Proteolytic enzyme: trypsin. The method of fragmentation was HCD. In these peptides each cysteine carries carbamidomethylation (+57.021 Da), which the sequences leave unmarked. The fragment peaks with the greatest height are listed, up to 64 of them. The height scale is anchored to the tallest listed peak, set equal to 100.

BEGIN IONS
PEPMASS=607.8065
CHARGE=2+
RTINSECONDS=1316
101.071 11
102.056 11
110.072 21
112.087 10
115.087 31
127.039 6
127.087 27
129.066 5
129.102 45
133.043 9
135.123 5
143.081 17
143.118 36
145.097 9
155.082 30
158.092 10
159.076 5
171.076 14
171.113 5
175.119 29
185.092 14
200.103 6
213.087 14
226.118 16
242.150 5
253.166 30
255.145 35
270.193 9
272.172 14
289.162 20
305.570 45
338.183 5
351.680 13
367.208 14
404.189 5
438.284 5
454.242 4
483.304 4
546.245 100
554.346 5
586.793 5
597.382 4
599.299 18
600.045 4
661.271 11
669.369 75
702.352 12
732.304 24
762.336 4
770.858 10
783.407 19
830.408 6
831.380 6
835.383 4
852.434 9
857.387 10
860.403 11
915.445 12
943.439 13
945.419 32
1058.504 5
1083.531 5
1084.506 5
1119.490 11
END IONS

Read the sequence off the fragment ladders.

From precursor m/z 607.8065 and charge 2+, the neutral mass comes to 1213.598 Da.

y ladder (C-terminus first), start = water + proton (19.018):
y1 175.119: +156.101 = R
y2 272.172: +97.053 = P
y4 546.245: +274.073 = possibly C(+57.02) + N (order not shown)
y5 661.271: +115.026 = D
y6 732.304: +71.033 = A
y7 831.380: +99.076 = V
y8 945.419: +114.039 = N
Last y ion to MH+: 269.19 = possibly L/I + R (order not shown)

The b ladder begins at 1.007 (a proton) and is read from the N-terminus:
b2 270.193: +269.186 = possibly L/I + R (order not shown)
b4 483.304: +213.111 = possibly G + R, or N + V (order not shown)
b5 554.346: +71.042 = A
b6 669.369: +115.023 = D
b7 783.407: +114.038 = N
b8 943.439: +160.032 = C(+57.02)
From the end of the b ladder to the whole peptide (MH+, less water): 253.16 = possibly P + R (order not shown)

Together the steps give [gap 269.186]NVADNCPR, with each open stretch written as its mass.

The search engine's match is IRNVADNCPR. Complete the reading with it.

269.186: IR, 269.185 by calculation
The peptide's calculated mass is 1213.599 Da.

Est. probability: 0.99
Peaks accounted for: Imm-R-NH3 at 112.087, Imm-C(cam) at 133.043, internal VA-CO at 143.118, y(1)-NH3 at 158.092, internal VA at 171.113, y(1) at 175.119, b(2)-NH3 at 253.166, y(2)-NH3 at 255.145, b(2) at 270.193, y(2) at 272.172, b(3)-NH3 at 367.208, b(4) at 483.304, y(4) at 546.245, b(5) at 554.346, precursor-NH3++ at 599.299, y(5) at 661.271, b(6) at 669.369, y(6) at 732.304, b(7) at 783.407, y(7) at 831.380, a(8) at 915.445, b(8) at 943.439, y(8) at 945.419, y(9)-NH3 at 1084.506